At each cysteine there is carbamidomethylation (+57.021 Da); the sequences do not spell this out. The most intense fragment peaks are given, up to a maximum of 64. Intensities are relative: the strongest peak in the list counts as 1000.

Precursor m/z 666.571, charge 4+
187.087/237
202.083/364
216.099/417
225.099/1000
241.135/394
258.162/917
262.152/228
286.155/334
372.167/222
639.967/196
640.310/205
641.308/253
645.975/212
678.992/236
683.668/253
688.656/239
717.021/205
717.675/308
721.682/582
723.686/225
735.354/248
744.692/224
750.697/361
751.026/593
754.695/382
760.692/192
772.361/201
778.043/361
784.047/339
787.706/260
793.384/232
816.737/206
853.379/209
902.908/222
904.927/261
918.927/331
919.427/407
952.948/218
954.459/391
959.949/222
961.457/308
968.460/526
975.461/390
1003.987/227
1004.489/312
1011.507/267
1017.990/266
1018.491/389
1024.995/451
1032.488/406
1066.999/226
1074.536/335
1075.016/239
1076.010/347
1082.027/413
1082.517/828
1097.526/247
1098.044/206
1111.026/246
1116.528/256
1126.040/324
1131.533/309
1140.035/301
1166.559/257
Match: unidentified

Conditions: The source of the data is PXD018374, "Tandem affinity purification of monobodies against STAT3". organism=Homo sapiens. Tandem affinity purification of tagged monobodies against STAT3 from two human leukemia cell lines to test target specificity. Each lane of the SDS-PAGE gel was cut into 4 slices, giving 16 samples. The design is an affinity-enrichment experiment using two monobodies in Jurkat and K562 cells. TAP elution with HCl, SDS-PAGE, 4 gel slices per lane, in-gel trypsin digestion, StageTip desalting, Dionex nanoUPLC C18 coupled to Q Exactive, data-dependent HCD acquisition. Source instrument: Q Exactive.